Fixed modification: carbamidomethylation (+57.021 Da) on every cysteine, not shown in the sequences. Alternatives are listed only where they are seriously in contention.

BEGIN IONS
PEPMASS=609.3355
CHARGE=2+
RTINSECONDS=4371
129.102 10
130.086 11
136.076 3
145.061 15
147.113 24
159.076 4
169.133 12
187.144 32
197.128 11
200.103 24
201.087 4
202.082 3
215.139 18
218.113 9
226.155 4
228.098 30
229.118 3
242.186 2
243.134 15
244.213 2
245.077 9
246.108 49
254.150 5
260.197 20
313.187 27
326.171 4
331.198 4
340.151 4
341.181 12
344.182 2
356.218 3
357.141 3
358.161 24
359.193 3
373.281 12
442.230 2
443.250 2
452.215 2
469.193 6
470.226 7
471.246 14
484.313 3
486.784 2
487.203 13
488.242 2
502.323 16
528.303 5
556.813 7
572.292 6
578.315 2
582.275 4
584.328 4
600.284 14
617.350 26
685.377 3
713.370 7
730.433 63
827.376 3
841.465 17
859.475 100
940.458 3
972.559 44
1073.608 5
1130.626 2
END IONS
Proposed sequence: SGTLELDELLK
Match confidence: secure, 99%
Precursor mass error: +1.1 ppm | Explained intensity: 82% | Bonds covered: 10 of 10 | Neutral mass: 1216.656 Da | Order not shown by the fragments: none
Marked peaks: 859.475 [y7]; 730.433 [y6]; 246.108 [b3]; 972.559 [y8]; 187.144 [int. TL-CO]; 228.098 [b3-H2O]; 617.350 [y5]; 147.113 [y1]; 358.161 [int. ELD]; 260.197 [y2]; 215.139 [int. TL]; 841.465 [y7-H2O]; 502.323 [y4]; 145.061 [b2]; 243.134 [int. LE]; 471.246 [int. LELD]; 487.203 [int. ELDE]; 373.281 [y3]; 341.181 [b4-H2O]; 130.086 [y1-NH3]; 197.128 [int. TL-H2O]; 129.102 [y1-H2O]; 245.077 [int. DE]; 218.113 [a3]; 470.226 [b5-H2O]; 556.813 [y10-H2O²⁺]; 528.303 [y9-H2O²⁺]; 1073.608 [y9]; 159.076 [int. GT]; 340.151 [int. ELD-H2O]; 331.198 [a4]; 326.171 [int. TLE-H2O]; 827.376 [b8-H2O]; 356.218 [int. LEL]; 359.193 [b4]; 229.118 [int. LD]; 484.313 [y4-H2O]; 940.458 [b9-H2O]; 344.182 [int. TLE]; 242.186 [y2-H2O]; 486.784 [y8²⁺]; 1130.626 [y10]

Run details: The sample material stems from Entamoeba histolytica HM-1:IMSS. Conditions of this sample: strain: HM-1:IMSS; material: trophozoites; genotype: empty vector (pEhEx-HA mock); treatment: DSP crosslinking; medium: BIS medium; extract: anti-HA co-immunoprecipitation eluate. Cleaved with trypsin. The instrument in this experiment was Orbitrap Fusion Lumos.